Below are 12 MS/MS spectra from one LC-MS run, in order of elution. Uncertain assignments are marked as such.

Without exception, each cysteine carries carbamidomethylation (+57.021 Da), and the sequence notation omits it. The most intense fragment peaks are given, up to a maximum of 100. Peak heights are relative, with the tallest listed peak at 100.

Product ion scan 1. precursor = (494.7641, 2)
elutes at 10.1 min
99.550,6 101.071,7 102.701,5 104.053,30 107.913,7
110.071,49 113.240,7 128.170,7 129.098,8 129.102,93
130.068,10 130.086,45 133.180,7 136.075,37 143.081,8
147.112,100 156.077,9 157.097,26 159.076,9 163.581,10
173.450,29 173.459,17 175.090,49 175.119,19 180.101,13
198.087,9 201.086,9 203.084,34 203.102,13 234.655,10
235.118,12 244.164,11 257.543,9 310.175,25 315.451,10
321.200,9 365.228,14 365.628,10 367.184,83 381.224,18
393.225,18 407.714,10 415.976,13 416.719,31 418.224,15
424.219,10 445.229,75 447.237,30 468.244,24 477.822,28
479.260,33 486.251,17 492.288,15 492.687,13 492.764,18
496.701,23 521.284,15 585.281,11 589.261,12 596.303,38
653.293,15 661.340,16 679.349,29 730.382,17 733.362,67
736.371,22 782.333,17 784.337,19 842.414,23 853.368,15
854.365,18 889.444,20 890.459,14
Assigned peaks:
  101.071 imm(Q)
  110.071 imm(H)
  129.102 a2
  130.086 y1-NH3
  136.075 imm(Y)
  147.112 y1
  157.097 b2
  159.076 internal-SA
  310.175 y2
  365.228 a4
  367.184 y6(2+)
  393.225 b4
  407.714 y7-H2O(2+)
  416.719 y7(2+)
  445.229 y8(2+)
  468.244 y4
  486.251 p-NH3(2+)
  521.284 b5
  596.303 y5
  661.340 b7-H2O
  679.349 b7
  733.362 y6
  842.414 b8
  889.444 y8
Proposed sequence: VGVHQSAYK
ID confidence: 0.99
Mods: none; Calculated monoisotopic mass: 987.5138 Da

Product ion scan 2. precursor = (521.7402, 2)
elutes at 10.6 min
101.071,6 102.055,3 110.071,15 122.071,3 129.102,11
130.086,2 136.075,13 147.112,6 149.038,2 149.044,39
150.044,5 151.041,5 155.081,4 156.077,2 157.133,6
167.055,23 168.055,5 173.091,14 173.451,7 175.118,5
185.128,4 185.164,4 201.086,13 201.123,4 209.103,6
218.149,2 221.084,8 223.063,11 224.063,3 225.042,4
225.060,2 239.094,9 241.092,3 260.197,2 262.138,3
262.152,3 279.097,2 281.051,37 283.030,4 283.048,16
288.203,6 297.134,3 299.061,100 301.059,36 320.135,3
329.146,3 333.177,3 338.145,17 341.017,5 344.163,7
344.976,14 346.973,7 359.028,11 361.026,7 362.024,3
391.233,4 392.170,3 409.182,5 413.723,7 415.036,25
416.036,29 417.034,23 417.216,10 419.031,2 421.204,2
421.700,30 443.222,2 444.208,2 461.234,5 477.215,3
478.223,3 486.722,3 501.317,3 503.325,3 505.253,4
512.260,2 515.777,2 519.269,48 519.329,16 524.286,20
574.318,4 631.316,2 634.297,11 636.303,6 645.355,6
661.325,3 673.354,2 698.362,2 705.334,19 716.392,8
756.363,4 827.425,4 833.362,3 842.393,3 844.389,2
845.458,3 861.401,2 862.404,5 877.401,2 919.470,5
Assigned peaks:
  102.055 imm(E)
  110.071 imm(H)
  173.091 a2
  175.118 y1
  201.086 b2
  320.135 b3-H2O
  338.145 b3
  344.163 y6-H2O(2+)
  392.170 y3
  409.182 b4
  421.700 y7(2+)
  477.215 y8-H2O(2+)
  505.253 y4
  634.297 y5
  705.334 y6
  842.393 y7
Proposed sequence: AEHAEICGR
ID confidence: 0.99
Mods: only the fixed ones; Calculated monoisotopic mass: 1041.4662 Da

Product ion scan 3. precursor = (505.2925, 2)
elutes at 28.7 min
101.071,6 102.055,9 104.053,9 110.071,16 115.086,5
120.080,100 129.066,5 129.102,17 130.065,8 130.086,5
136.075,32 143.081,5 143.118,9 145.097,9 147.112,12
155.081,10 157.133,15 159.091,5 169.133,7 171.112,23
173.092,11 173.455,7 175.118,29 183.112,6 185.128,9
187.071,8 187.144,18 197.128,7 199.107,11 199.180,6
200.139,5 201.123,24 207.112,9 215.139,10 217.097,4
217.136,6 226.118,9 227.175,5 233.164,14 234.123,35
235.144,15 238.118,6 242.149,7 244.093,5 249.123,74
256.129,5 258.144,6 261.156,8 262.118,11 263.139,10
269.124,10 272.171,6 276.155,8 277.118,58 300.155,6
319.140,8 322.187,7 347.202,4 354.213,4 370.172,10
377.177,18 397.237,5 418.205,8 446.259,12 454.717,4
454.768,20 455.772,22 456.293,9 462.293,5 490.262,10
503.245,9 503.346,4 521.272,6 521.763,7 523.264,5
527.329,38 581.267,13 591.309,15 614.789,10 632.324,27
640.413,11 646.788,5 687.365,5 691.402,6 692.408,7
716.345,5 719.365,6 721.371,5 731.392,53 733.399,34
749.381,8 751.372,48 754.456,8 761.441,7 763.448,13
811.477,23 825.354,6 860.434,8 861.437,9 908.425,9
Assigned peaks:
  171.112 a2
  199.107 b2
  238.118 b3-H2O
  256.129 b3
  272.171 y2
  370.172 b4
  446.259 y9-NH3(2+)
  454.768 y9(2+)
  456.293 y4
  527.329 y5
  640.413 y6
  754.456 y7
  811.477 y8
Proposed sequence: TPGNIAAIRP
ID confidence: 0.90
Mods: none; Calculated monoisotopic mass: 1008.5716 Da

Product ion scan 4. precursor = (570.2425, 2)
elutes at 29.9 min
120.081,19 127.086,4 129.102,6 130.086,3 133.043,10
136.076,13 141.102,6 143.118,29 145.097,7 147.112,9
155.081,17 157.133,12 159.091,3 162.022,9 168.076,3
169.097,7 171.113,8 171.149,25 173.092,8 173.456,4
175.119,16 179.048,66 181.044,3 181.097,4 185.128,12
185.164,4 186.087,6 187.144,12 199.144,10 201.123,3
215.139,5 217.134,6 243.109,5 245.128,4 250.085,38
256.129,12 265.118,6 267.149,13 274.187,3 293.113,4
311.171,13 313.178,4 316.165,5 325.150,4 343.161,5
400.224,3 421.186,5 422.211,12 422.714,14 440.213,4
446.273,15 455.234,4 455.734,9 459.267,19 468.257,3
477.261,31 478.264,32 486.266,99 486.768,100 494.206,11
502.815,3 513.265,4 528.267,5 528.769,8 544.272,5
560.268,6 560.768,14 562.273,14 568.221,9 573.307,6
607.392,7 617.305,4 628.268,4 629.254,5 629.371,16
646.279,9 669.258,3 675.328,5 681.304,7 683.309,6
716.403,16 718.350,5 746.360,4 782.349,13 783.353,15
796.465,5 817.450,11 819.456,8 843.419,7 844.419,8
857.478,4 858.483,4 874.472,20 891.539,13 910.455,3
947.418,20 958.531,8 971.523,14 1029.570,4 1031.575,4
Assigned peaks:
  120.081 imm(F)
  133.043 imm(C(cam))
  145.097 a2
  155.081 b2-H2O
  173.092 b2
  179.048 y1
  250.085 y2
  494.206 y4
  628.268 b8-H2O
  629.254 b8-NH3
  646.279 b8
Proposed sequence: TAGSSGANPFAC
ID confidence: 0.70

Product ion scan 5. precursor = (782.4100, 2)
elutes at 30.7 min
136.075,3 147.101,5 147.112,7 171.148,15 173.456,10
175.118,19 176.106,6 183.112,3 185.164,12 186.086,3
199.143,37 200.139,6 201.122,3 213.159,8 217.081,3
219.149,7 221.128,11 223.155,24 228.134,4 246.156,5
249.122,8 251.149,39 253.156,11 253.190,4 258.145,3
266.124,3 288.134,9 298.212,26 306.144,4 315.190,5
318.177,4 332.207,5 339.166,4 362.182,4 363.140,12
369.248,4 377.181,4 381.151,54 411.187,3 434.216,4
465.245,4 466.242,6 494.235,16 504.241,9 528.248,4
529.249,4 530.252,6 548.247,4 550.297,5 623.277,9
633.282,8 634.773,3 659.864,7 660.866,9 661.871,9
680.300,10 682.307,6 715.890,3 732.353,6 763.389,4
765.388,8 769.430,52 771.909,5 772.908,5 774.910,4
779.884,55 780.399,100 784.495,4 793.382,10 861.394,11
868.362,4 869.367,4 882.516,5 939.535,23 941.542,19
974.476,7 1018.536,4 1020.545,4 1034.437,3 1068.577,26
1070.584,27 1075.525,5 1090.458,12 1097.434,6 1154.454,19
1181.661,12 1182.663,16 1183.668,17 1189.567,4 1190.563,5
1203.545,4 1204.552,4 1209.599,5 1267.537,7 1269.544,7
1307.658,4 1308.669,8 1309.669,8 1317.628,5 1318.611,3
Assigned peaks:
  175.118 y1
  246.156 y2
  363.140 b3-H2O
  381.151 b3
  466.242 a4
  494.235 b4
  623.277 b5
  659.864 y12(2+)
  680.300 b6
  765.388 a7
  769.430 y7
  793.382 b7
  882.516 y8
  939.535 y9
  1068.577 y10
  1181.661 y11
  1182.663 y11+i
  1183.668 y11+2i
Proposed sequence: DQHLEGLPGQQIAR via the M+2 peak
ID confidence: 0.99
Mods: none; Calculated monoisotopic mass: 1560.8009 Da

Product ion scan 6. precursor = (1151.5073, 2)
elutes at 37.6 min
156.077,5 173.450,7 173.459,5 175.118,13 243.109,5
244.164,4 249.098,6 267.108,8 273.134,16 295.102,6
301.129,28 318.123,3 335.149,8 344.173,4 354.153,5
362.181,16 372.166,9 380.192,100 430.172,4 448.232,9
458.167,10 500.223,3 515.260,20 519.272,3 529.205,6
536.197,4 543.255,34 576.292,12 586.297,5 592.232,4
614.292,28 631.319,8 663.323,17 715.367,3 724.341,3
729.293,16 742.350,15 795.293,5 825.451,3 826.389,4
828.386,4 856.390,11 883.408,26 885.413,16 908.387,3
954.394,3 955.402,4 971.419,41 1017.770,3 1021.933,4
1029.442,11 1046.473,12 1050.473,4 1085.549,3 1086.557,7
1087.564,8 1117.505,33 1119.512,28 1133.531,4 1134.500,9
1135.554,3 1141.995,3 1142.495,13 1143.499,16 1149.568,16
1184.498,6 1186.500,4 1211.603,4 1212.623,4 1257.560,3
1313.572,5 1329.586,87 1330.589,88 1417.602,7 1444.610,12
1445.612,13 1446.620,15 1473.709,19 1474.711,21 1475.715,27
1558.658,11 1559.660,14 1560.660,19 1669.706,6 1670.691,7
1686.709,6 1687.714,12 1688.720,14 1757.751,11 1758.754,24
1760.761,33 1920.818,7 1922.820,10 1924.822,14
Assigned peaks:
  175.118 y1
  243.109 internal-QN
  249.098 internal-EH-H2O
  267.108 internal-EH
  273.134 internal-HY-CO
  301.129 internal-HY
  318.123 y2-NH3
  335.149 y2
  362.181 b3-H2O
  372.166 internal-HYA
  380.192 b3
  430.172 internal-EHY
  448.232 y3
  500.223 internal-HYAQ
  515.260 a4
  519.272 y4
  543.255 b4
  576.292 y5
  586.297 a5
  614.292 b5
  663.323 y6
  724.341 b6-H2O
  729.293 b13-NH3(2+)
  742.350 b6
  826.389 y7
  856.390 b7
  883.408 y8
  954.394 b8-NH3
  955.402 b8-NH3+i
  971.419 b8
  1029.442 y18(2+)
  1046.473 y9
  1117.505 y10
  1141.995 p-NH3(2+)
  1142.495 p-NH3(2+)+i
  1329.586 y12
  1330.589 y12+i
  1417.602 b12
  1444.610 y13
  1445.612 y13+i
  1446.620 y13+2i
  1558.658 y14
  1559.660 y14+i
  1560.660 y14+2i
  1686.709 y15
  1687.714 y15+i
  1688.720 y15+2i
  1757.751 y16
  1758.754 y16+i
  1920.818 y17
Proposed sequence: LEHYAQNDPDAYGYSGALCR via the M+2 peak
ID confidence: 0.99
Mods: only the fixed ones; Calculated monoisotopic mass: 2298.9964 Da

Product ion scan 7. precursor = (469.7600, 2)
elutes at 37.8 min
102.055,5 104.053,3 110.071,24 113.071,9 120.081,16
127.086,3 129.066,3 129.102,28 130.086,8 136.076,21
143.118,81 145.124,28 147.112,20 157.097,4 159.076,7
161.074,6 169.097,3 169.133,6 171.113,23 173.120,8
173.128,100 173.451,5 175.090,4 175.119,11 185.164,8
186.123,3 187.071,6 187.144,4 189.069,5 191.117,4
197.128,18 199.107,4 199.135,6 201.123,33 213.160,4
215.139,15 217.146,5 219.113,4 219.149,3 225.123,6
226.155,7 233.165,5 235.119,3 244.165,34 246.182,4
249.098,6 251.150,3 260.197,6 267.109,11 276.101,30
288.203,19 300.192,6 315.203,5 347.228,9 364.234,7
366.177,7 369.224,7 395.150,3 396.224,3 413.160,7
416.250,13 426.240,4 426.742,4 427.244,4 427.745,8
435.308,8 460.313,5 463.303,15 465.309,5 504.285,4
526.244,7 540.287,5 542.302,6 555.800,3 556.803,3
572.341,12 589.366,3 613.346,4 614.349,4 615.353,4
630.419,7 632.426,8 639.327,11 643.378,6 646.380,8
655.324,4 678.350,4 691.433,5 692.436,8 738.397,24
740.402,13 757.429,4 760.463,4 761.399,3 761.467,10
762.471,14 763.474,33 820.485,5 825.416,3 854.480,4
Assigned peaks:
  110.071 imm(H)
  173.128 a2
  201.123 b2
  276.101 y2
  300.192 b3
  364.234 internal-LLH
  395.150 y3-H2O
  413.160 y3
  426.240 y7(2+)
  426.742 y7(2+)+i
  427.244 y7(2+)+2i
  463.303 internal-VLLH
  526.244 y4
  639.327 y5
  738.397 y6
Proposed sequence: SIVLLHPC
ID confidence: 0.95
Mods: only the fixed ones; Calculated monoisotopic mass: 937.5055 Da

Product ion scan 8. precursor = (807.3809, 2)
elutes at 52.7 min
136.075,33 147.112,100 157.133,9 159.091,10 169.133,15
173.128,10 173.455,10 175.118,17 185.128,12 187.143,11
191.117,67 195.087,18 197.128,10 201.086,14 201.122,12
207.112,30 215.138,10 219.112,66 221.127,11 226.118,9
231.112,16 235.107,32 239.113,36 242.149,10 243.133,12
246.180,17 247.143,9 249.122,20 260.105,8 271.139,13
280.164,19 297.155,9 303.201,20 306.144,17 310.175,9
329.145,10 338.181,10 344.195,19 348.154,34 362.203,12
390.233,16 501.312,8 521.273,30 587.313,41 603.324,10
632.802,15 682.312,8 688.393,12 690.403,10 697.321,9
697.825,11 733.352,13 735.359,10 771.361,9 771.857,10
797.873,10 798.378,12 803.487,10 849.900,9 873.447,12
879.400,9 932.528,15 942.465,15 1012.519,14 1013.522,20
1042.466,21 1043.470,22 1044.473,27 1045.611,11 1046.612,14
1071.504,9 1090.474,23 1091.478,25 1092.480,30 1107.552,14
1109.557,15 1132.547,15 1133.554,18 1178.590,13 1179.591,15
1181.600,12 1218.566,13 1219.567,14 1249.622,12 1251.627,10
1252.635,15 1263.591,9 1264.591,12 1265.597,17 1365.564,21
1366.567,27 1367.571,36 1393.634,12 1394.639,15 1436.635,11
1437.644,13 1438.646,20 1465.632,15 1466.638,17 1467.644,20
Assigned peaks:
  147.112 y1
  159.091 imm(W)
  191.117 a2
  219.112 b2
  246.180 y2
  303.201 y3
  348.154 b3
  390.233 y4
  521.273 y5
  733.352 y7
  1090.474 b9
  1091.478 b9+i
  1092.480 b9+2i
  1132.547 y10
  1133.554 y10+i
  1263.591 y11
  1264.591 y11+i
  1265.597 y11+2i
  1365.564 b12
  1366.567 b12+i
  1367.571 b12+2i
Proposed sequence: AFEMGWRPDMSGVK via the M+3 peak
ID confidence: 0.99
Mods: none; Calculated monoisotopic mass: 1609.7381 Da

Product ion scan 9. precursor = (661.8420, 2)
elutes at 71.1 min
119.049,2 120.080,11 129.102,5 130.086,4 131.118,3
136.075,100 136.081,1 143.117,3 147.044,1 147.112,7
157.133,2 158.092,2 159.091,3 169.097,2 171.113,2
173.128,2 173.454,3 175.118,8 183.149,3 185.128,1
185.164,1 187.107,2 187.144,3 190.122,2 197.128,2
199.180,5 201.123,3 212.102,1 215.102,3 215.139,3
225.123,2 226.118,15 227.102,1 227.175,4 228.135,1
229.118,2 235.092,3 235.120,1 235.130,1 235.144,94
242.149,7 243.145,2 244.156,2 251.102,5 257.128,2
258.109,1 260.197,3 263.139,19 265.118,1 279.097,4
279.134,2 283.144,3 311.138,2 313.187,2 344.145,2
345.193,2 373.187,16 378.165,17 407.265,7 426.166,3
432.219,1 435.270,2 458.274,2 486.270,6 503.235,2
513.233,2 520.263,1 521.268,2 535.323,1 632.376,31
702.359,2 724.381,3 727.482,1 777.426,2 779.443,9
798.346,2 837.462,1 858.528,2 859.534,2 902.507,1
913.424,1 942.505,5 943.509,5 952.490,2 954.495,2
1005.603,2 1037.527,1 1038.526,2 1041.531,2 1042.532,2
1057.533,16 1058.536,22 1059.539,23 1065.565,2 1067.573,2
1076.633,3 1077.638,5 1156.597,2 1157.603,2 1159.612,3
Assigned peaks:
  136.075 imm(Y)
  158.092 y1-NH3
  175.118 y1
  258.109 b2
  724.381 y5
  837.462 y6
  952.490 y7
  1065.565 y8
Proposed sequence: QELDLYICLR
ID confidence: 0.40

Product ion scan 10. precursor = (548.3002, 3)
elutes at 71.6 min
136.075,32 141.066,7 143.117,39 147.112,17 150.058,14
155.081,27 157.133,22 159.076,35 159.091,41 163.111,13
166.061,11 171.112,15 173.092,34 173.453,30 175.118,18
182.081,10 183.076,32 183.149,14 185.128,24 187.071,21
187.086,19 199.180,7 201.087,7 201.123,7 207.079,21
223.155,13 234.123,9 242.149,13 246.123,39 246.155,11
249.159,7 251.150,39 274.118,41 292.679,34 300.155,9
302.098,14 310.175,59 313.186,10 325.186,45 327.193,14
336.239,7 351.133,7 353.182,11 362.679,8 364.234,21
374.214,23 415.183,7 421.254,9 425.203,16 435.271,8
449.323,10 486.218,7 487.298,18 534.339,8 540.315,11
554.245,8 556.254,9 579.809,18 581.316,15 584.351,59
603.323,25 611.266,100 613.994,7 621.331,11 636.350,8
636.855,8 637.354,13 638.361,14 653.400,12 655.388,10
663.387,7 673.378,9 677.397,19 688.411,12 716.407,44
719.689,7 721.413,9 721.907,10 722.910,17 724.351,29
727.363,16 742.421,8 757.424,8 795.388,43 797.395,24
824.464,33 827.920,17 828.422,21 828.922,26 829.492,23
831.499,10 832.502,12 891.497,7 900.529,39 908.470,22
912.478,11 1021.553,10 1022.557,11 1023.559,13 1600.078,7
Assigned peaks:
  136.075 imm(Y)
  147.112 y1
  173.092 a2
  183.076 b2-H2O
  201.087 b2
  242.149 internal-AGI
  300.155 internal-LGE
  302.098 internal-GED
  310.175 y2
  353.182 b4-H2O
  362.679 y6(2+)
  364.234 internal-IIH
  415.183 internal-LGED
  421.254 internal-GIIH
  425.203 y3
  435.271 internal-HILA
  554.245 y4
  579.809 y10(2+)
  603.323 b6-H2O
  611.266 y5
  621.331 b6
  636.350 y11(2+)
  636.855 y11(2+)+i
  637.354 y11(2+)+2i
  716.407 b7-H2O
  724.351 y6
  795.388 y7
  829.492 b8-H2O
  900.529 b9-H2O
  908.470 y8
  1021.553 y9
  1022.557 y9+i
  1023.559 y9+2i
Proposed sequence: EAGIIHILALGEDYK via the M+1 peak
ID confidence: 0.99
Mods: none; Calculated monoisotopic mass: 1640.8774 Da

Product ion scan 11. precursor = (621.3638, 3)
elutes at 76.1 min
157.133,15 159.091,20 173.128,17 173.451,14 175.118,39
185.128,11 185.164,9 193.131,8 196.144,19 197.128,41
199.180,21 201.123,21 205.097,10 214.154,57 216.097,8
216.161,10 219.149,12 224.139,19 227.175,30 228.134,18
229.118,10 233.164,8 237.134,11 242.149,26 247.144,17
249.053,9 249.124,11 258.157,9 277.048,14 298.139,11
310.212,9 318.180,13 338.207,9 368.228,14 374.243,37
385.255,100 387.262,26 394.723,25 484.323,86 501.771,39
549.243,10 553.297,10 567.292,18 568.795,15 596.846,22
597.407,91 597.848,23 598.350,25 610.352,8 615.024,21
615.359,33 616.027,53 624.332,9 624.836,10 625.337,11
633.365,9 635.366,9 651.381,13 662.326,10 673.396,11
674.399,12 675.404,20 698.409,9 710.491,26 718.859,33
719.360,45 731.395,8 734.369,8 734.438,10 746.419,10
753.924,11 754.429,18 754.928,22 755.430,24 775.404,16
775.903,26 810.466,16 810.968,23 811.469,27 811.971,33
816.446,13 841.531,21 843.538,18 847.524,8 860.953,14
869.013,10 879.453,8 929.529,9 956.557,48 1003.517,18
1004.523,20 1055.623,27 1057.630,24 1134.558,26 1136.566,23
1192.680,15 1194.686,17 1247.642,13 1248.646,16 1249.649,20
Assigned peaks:
  173.128 internal-TV-CO
  175.118 y1
  193.131 y3(2+)
  197.128 internal-VP
  199.180 internal-LI-CO
  201.123 internal-TV
  214.154 a2
  216.097 internal-NT
  224.139 b2-H2O
  227.175 internal-LI
  228.134 internal-IN
  237.134 internal-VH
  242.149 b2
  310.212 internal-IVP
  338.207 b3-NH3
  368.228 y3-NH3
  385.255 y3
  394.723 b7-H2O(2+)
  484.323 y4
  501.771 b9-H2O(2+)
  553.297 b5-NH3
  567.292 b10-H2O(2+)
  596.846 y10(2+)
  597.407 y5
  615.024 p-H2O(3+)
  615.359 p-H2O(3+)+i
  651.381 b6-H2O
  710.491 y6
  753.924 y13(2+)
  754.429 y13(2+)+i
  754.928 y13(2+)+2i
  755.430 y13(2+)+3i
  810.466 y14(2+)
  810.968 y14(2+)+i
  811.469 y14(2+)+2i
  811.971 y14(2+)+3i
  841.531 y7
  956.557 y8
  1003.517 b9-NH3
  1004.523 b9-NH3+i
  1055.623 y9
  1134.558 b10-NH3
  1192.680 y10
  1247.642 b11-NH3
  1248.646 b11-NH3+i
  1249.649 b11-NH3+2i
Proposed sequence: QLINTVHVDMLIVPLR via the M+1 peak
ID confidence: 0.99
Mods: none; Calculated monoisotopic mass: 1860.0655 Da

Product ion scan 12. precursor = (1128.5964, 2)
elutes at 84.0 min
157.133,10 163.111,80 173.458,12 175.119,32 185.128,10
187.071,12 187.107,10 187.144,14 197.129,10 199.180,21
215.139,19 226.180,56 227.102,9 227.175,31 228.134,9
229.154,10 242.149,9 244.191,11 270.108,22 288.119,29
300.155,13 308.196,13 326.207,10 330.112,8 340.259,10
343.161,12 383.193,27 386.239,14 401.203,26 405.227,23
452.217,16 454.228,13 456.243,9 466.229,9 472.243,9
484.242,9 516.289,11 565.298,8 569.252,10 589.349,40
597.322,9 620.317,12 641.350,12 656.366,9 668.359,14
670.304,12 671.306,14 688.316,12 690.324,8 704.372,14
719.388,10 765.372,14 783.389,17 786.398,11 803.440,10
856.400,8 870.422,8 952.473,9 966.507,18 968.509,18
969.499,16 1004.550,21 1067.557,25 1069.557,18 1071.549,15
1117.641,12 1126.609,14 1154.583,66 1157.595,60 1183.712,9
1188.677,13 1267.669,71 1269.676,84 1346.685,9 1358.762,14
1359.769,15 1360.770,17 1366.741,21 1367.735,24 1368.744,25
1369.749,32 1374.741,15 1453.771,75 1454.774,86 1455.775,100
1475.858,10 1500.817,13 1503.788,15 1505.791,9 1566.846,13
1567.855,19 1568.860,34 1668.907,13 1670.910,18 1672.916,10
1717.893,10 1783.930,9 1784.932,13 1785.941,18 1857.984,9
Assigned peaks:
  175.119 y1
  187.071 b2
  270.108 b3-H2O
  288.119 b3
  300.155 internal-LAD
  383.193 b4-H2O
  401.203 b4
  405.227 y3
  454.228 b5-H2O
  472.243 b5
  569.252 b6-H2O
  589.349 y5
  670.304 b7-H2O
  671.306 b7-H2O+i
  688.316 b7
  704.372 y6
  783.389 b8-H2O
  803.440 y7
  870.422 b9-H2O
  966.507 y8
  1067.557 y9
  1154.583 y10
  1267.669 y11
  1366.741 y12
  1367.735 y12+i
  1368.744 y12+2i
  1369.749 y12+3i
  1453.771 y13
  1454.774 y13+i
  1455.775 y13+2i
  1566.846 y14
  1567.855 y14+i
  1568.860 y14+2i
Proposed sequence: GETLADTISVISTYVDAIVMR via the M+2 peak
ID confidence: 0.90
Mods: none; Calculated monoisotopic mass: 2253.1562 Da

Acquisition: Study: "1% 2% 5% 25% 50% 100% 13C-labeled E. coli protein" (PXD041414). The sample comes from Escherichia coli. Sample conditions: material: cells; medium: M9 minimal medium with glucose; extract: TCA-acetone protein extract, FASP tryptic digest; treatment: 13C-glucose labelling; dose: 5% 13C atom abundance. Protein cleavage by trypsin. MS2 spectra: HCD, acquired on Orbitrap Fusion.